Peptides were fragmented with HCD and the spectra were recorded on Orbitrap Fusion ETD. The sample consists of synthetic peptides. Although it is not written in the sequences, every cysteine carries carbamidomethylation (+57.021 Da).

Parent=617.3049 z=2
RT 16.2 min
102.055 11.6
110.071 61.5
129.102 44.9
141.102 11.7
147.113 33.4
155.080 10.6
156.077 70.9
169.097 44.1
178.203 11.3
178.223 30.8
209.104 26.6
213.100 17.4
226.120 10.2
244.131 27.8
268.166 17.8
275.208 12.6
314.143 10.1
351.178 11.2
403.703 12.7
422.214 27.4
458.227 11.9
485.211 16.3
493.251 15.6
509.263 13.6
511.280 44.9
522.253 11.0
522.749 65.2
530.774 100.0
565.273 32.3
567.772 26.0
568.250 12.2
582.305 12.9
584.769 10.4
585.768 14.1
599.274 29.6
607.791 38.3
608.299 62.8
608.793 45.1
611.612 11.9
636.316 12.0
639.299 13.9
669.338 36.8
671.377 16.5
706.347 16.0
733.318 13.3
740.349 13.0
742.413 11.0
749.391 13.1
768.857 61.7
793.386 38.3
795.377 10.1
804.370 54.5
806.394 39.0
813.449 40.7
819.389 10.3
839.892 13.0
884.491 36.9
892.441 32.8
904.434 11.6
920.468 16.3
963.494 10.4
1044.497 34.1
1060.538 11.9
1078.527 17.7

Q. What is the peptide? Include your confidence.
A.
1. VGEAAHALGNTGH, probability 99%

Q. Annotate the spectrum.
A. 102.06 (imm(E)), 110.07 (imm(H)), 129.10 (a2), 156.08 (y1), 213.10 (y2), 314.14 (y3), 351.18 (int. AAHA), 403.70 (b9(2+)), 485.21 (y5), 530.77 (b12-H2O(2+)), 565.27 (b6), 567.77 (y12(2+)), 608.30 (parent-H2O(2+)), 608.79 (parent-NH3(2+)), 636.32 (b7), 669.34 (y7), 749.39 (b8), 806.39 (b9), 920.47 (b10), 1060.54 (b12-H2O), 1078.53 (b12)

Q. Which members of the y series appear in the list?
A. y1, y2, y3, y5, y7 and y12.